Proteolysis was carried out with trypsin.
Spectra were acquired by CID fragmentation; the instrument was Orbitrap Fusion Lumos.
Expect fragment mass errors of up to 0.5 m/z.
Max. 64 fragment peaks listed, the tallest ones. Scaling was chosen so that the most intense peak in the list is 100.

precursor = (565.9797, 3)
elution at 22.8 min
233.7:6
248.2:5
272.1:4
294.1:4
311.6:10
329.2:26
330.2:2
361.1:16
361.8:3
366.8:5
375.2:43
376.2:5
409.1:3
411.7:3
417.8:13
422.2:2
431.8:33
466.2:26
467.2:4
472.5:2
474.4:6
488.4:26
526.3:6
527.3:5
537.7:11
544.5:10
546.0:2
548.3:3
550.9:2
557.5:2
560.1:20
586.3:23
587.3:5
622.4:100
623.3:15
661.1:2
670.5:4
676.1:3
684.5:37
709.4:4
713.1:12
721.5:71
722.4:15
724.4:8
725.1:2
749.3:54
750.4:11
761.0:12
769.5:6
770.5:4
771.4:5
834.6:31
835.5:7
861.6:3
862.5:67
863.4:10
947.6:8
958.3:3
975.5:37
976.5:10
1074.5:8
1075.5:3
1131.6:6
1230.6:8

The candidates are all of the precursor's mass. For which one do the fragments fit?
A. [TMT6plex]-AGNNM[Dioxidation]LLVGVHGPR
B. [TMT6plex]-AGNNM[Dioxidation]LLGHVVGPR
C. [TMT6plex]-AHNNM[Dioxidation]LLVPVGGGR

Answer: A

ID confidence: 90%
Annotation: y4^2 at 233.7; y2 at 272.1; y6^2 at 311.6; y3 at 329.2; y7^2 at 361.1; b5^2 at 375.2; y8^2 at 417.8; b6^2 at 431.8; y4 at 466.2; y4 iso1 at 467.2; y9^2 at 474.4; b7^2 at 488.4; b8^2 at 537.7; y5-17 at 548.3; b9-18^2 at 557.5; p-18^3 at 560.1; b4 at 586.3; b4 iso1 at 587.3; y6 at 622.4; y6 iso1 at 623.3; b11^2 at 684.5; b12^2 at 713.1; y7 at 721.5; y7 iso1 at 722.4; b5 at 749.3; b5 iso1 at 750.4; y8 at 834.6; y8 iso1 at 835.5; b6 at 862.5; b6 iso1 at 863.4; y9 at 947.6; b7 at 975.5; b7 iso1 at 976.5; b8 at 1074.5; b8 iso1 at 1075.5; b9 at 1131.6; b10 at 1230.6